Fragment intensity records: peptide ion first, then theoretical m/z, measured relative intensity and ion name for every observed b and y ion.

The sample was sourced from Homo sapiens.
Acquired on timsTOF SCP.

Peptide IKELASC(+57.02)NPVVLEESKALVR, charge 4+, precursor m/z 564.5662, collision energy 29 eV
-----
[387.271,85] y3
[401.743,88] y7^2
[458.309,100] y4
[484.313,79] b4
[522.806,100] y9^2
[555.350,39] b5
[572.340,79] y10^2
[586.404,68] y5
[621.874,62] y11^2
[642.382,54] b6
[670.401,87] y12^2
[673.436,37] y6
[727.422,24] y13^2
[802.413,20] b7
[802.478,51] y7
[899.474,59] b16^2
[916.456,24] b8
[931.521,10] y8
[1044.605,78] y9
[1211.645,44] b11
-----

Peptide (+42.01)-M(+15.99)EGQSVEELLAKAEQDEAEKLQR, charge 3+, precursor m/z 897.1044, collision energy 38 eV
-----
[319.096,50] b2
[372.722,33] y6^2
[376.117,33] b3
[416.262,76] y3
[437.243,49] y7^2
[504.176,81] b4
[544.357,13] y4
[591.208,19] b5
[623.307,37] y10^2
[658.826,28] y11^2
[673.399,14] y5
[687.334,40] b12^2
[690.276,29] b6
[722.873,100] y12^2
[744.436,12] y6
[758.392,52] y13^2
[814.934,43] y14^2
[819.319,22] b7
[871.476,44] y15^2
[873.479,6] y7
[935.997,56] y16^2
[948.362,19] b8
[988.506,31] y8
[1000.518,47] y17^2
[1050.053,17] y18^2
[1093.569,20] y19^2
[1116.564,31] y9
[1316.644,26] y11
-----

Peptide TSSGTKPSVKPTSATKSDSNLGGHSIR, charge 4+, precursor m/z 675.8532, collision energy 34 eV
-----
[256.651,100] y4^2
[333.140,84] b4
[487.269,54] b10^2
[512.294,55] y4
[562.283,50] b6
[569.315,38] y5
[586.320,59] b12^2
[626.337,73] y6
[659.336,46] b7
[686.352,48] y13^2
[721.871,59] y14^2
[739.421,24] y7
[746.368,22] b8
[853.464,60] y8
[864.437,64] y17^2
[928.485,68] y18^2
[973.531,40] b10
[1070.584,62] b11
[1095.056,72] b23^2
-----

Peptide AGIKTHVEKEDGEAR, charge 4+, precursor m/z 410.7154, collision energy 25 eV
-----
[242.150,100] b3
[375.199,65] y3
[432.220,55] y4
[467.217,59] y8^2
[547.247,30] y5
[547.304,13] b10^2
[676.290,61] y6
[1032.496,74] y9
-----